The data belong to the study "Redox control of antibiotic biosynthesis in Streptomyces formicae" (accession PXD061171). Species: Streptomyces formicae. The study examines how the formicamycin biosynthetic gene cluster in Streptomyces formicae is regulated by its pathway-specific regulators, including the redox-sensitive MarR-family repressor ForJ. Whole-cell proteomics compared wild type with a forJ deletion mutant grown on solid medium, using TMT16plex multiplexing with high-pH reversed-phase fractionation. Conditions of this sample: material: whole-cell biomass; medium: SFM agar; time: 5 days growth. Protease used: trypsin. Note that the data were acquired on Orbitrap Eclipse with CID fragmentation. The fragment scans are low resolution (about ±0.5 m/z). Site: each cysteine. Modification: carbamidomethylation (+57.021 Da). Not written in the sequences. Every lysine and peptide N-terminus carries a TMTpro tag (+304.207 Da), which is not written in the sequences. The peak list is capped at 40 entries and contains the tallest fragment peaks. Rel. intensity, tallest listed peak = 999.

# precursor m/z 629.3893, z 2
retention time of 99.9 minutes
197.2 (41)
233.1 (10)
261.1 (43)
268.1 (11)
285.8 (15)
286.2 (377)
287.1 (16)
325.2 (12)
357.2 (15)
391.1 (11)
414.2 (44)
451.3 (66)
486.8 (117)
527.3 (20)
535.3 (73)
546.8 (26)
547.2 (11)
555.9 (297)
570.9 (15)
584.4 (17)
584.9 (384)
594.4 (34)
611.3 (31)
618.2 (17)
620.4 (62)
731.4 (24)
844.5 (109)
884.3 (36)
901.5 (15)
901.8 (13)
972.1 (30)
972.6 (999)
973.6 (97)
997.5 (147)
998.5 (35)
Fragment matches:
286.2: y3
357.2: y4
414.2: y5
731.4: b4
844.5: b5
972.6: b7
620.4: precursor-H2O^2+
973.6: b7 13C
Best candidate: LAELLGAPVA (firm)
Mods: only the fixed ones
Error: -1.9 ppm
Intensity explained: 53%
Backbone bonds with an ion: 4 of 9
Protein: Phosphoglycerate kinase (pgk, A0A291Q5S5)
Position in protein: 81-90
Protein's organism: Streptomyces formicae
Neutral mass: 1256.764 Da
Stretches of unproven order: L1-L4, P8-A10